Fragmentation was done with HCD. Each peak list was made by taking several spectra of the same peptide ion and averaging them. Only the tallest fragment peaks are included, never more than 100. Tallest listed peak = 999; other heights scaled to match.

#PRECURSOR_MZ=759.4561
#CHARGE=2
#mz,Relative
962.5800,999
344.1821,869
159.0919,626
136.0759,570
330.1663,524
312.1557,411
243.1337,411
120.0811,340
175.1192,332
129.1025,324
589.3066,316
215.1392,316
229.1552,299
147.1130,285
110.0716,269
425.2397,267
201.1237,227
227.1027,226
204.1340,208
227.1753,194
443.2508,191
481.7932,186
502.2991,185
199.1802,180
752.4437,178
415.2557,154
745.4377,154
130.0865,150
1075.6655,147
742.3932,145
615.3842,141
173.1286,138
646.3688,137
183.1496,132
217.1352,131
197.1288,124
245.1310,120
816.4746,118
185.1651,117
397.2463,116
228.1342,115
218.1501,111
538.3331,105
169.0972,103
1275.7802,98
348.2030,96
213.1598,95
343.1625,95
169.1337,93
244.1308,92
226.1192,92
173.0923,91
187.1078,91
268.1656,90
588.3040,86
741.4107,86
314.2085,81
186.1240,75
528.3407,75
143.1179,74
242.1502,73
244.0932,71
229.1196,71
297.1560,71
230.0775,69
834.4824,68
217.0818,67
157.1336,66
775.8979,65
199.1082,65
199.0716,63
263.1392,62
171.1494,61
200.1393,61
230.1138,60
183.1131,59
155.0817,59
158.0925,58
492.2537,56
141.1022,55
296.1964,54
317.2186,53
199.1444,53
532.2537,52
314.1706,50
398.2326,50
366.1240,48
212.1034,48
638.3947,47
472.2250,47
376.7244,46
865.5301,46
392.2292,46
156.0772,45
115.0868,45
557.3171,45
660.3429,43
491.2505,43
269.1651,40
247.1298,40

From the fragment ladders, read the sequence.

Charge 2+ and m/z 759.4561 put the neutral mass of the precursor at 1516.898 Da.

The y series is read from the C-terminus and starts from water plus a proton (19.018):
y1 147.1130: +128.0952 = K
y2 218.1501: +71.0371 = A
y3 317.2186: +99.0685 = V
y5 502.2991: +185.0805 = a gap, perhaps A + N, or G + Q
y6 615.3842: +113.0851 = L/I
y7 752.4437: +137.0595 = H
y8 865.5301: +113.0864 = L/I
y9 962.5800: +97.0499 = P
y10 1075.6655: +113.0855 = L/I
y12 1275.7802: +200.1147 = a gap, perhaps L/I + S, or T + V
The gap from the last y ion to the whole peptide (MH+) is 242.12, which corresponds to a gap, perhaps E + L/I, or K + N

b ladder, read from the N-terminal end, beginning with a proton (1.007):
b2 243.1337: +242.1264 = a gap, perhaps E + L/I, or K + N
b3 330.1663: +87.0326 = S
b4 443.2508: +113.0845 = L/I

Putting the steps together: [242.1264]SLLPLHL[185.0805]VAK. This is not a full sequence. I and L are not distinguished.

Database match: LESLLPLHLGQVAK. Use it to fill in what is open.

- LE: calculated 242.127, observed 242.1264
- GQ: calculated 185.080, observed 185.0805
Peptide mass: 1516.898 Da (calculated).

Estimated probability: 99%
Peak assignments: Imm-H = 110.0716, y1-H2O = 129.1025, y1-NH3 = 130.0865, y1 = 147.1130, y2-H2O = 200.1393, y2-NH3 = 201.1237, a2 = 215.1392, y2 = 218.1501, b2 = 243.1337, int. SLL-H2O = 296.1964, b3-H2O = 312.1557, int. SLL = 314.2085, y3 = 317.2186, b3 = 330.1663, int. PLH = 348.2030, y7++ = 376.7244, a4 = 415.2557, b4-H2O = 425.2397, b4 = 443.2508, y9++ = 481.7932, y5 = 502.2991, y10++ = 538.3331, y6 = 615.3842, y12++ = 638.3947, int. PLHLGQ = 646.3688, y7 = 752.4437, y8 = 865.5301, y9 = 962.5800, y10 = 1075.6655, y12 = 1275.7802